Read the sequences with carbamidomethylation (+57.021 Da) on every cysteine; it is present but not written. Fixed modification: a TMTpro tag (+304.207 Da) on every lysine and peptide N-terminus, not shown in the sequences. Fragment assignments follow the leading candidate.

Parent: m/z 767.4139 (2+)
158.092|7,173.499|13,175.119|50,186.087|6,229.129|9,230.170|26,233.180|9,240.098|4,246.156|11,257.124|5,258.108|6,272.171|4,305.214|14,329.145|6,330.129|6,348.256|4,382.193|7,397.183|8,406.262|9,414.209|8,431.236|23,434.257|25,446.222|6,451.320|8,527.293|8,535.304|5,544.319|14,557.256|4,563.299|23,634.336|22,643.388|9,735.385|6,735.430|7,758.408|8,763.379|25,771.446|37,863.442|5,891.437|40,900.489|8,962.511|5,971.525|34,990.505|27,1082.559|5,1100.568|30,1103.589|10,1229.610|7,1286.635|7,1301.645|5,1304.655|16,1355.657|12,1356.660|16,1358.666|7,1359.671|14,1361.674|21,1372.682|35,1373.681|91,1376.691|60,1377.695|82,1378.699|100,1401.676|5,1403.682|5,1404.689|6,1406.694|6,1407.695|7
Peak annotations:
y1: 175.119
y2: 246.156
y4: 431.236
y5: 544.319
y6: 643.388
y7: 771.446
y8: 900.489
y9: 971.525
y10: 1100.568
b1: 434.257
b2: 563.299
b3: 634.336
b4: 763.379
b5: 891.437
b6: 990.505
b7: 1103.589
y1-NH3: 158.092
y2-NH3: 229.129
y4-NH3: 414.209
y5-NH3: 527.293
y10-H2O: 1082.559
a1: 406.262
a2: 535.304
a4: 735.385
a5: 863.442
a6: 962.511
parent-H2O^2: 758.408
int GQ: 186.087
int EQ-H2O: 240.098
int GQA: 257.124
int EQ: 258.108
int AEQ: 329.145
int EAE: 330.129
whole tag: 305.214
Likeliest peptide: EEAEQVIGQAR (firm, 99%)
Modified residues: only the fixed ones; Chemical formula: C58[13C]7H109N17[15N]2O23; Theoretical neutral mass: 1532.8119 Da; Matched intensity: 46%; Backbone bonds with an ion: 9 of 10; Protein's organism: Rattus norvegicus

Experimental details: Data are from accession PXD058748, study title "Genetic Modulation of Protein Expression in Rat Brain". Derived from Rattus norvegicus. Sample details: material: whole brain. Peptides were produced with trypsin as the protease. Data were collected with HCD fragmentation on Orbitrap Fusion.